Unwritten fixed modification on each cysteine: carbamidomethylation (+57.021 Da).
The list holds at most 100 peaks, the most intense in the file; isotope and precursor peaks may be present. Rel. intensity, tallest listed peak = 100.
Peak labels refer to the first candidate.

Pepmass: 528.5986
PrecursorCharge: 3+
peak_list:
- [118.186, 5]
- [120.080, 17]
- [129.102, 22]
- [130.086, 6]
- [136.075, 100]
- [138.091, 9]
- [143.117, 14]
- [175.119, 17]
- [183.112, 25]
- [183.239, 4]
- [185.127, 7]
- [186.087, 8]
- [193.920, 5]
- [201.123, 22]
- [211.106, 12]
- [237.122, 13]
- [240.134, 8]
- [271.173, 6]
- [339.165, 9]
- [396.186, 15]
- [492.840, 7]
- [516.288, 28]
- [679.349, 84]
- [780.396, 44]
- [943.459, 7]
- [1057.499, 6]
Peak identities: 175.119 -> y1; 516.288 -> y4; 679.349 -> y5; 780.396 -> y6; 943.459 -> y7; 1057.499 -> y8; 271.173 -> y2-NH3; 211.106 -> b2-H2O; 339.165 -> b4-H2O; 396.186 -> b5-H2O; 201.123 -> a2; 186.087 -> int(GAG); 136.075 -> imm Y
Putative peptide: EVGAGLNYTYNNLR
ID confidence: 90%
Competing matches: none
Formula: C69H106N20O23; Calculated monoisotopic mass: 1582.7740 Da; Cleavages seen: 6 of 13; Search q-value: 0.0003; Precursor neutral mass: 1582.774 Da; Residues the ladder does not order: E1-L6, N11-L13

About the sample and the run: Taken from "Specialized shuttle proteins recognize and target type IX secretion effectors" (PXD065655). organism=Flavobacterium johnsoniae. Sample details: strain: CJ1827 (streptomycin-resistant derivative of ATCC 17061); material: cell lysate; medium: Casitone Yeast Extract (CYE); extract: anti-GFP co-immunoprecipitation after DSSO cross-linking. The enzyme used for digestion was trypsin. The peptides were measured on Q Exactive Plus. These are deconvoluted peaks, so an ion of higher charge, the precursor included, can appear at its 1+ m/z.